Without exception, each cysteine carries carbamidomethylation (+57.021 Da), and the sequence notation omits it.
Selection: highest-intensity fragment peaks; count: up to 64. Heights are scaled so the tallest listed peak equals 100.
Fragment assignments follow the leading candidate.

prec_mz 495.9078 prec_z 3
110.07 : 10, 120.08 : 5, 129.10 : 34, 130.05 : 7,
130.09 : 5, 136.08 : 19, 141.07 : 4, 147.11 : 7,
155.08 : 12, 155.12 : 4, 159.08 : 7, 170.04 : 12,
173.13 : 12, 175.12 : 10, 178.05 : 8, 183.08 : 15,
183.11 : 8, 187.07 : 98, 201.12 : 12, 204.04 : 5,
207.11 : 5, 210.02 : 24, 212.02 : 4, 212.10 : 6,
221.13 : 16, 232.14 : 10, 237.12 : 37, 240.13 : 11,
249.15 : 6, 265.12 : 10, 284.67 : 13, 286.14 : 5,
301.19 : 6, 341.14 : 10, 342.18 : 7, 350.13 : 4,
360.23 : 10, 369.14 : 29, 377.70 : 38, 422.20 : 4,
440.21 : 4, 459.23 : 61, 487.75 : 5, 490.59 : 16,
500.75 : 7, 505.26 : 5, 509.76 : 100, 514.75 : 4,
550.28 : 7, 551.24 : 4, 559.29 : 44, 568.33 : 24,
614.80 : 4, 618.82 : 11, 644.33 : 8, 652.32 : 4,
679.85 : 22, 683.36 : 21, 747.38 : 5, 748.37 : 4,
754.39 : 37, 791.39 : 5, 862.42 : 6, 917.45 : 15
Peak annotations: {"y1 +R": 175.12, "y2 +G": 232.14, "y3 +K": 360.23, "y4^2 +H": 249.15, "y5 +A": 568.33, "y5^2": 284.67, "y6 +D": 683.36, "y6^2": 342.18, "y7 +A": 754.39, "y7^2": 377.70, "y8 +Y": 917.45, "y8^2": 459.23, "y9^2 +T": 509.76, "y10^2 +V": 559.29, "y12^2 +GE": 652.32, "b2 +[Gln->pyro-Glu]-QA": 183.08, "b4 +GE": 369.14, "y9-18^2": 500.75, "y10-18^2": 550.28, "y11-18^2": 614.80, "b6-18": 551.24, "a2": 155.08, "a3": 212.10, "a4": 341.14, "internal GE-28": 159.08, "internal VT-28": 173.13, "internal VT-18": 183.11, "internal GE": 187.07, "internal VT": 201.12, "internal TY-28": 237.12, "internal TY": 265.12, "internal GEV": 286.14, "internal YAD": 350.13, "H immonium": 110.07, "Y immonium": 136.08}
Best candidate: [Gln->pyro-Glu]-QAGEVTYADAHKGR
Estimated confidence: confident
Other contenders: none
Modifications: cyclisation to pyroglutamate on the N-terminus
Error: +0.5 ppm

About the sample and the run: Species in the dataset: Homo sapiens and Mus musculus. The digestion used trypsin. Analysis was carried out on Q Exactive.